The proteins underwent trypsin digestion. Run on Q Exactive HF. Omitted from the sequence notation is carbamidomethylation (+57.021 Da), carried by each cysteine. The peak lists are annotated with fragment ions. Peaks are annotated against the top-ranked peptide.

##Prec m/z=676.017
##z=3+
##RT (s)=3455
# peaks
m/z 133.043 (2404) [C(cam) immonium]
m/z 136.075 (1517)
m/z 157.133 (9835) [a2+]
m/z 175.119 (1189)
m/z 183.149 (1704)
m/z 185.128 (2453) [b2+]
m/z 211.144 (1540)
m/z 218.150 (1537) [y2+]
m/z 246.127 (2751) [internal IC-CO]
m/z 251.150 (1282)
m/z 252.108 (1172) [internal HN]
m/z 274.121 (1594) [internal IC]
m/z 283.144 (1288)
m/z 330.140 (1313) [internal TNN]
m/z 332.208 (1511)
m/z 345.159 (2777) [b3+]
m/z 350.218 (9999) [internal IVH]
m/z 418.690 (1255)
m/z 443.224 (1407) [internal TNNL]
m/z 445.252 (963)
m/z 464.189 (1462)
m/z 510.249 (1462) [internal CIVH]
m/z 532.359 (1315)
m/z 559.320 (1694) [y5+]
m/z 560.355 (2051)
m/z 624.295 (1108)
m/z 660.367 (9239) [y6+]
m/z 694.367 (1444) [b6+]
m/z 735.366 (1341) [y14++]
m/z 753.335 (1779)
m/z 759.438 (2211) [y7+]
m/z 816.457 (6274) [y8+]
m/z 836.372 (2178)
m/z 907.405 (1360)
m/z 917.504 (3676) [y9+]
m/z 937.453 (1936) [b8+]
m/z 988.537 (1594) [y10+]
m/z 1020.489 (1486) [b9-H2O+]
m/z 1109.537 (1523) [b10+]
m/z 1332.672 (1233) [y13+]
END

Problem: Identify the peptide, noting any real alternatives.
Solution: AICIVHNETATGVTNNLAK [near certain]

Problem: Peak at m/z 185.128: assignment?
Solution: The peak at m/z 185.128 belongs to b2+, i.e. the first 2 residues (AI), charge 1+.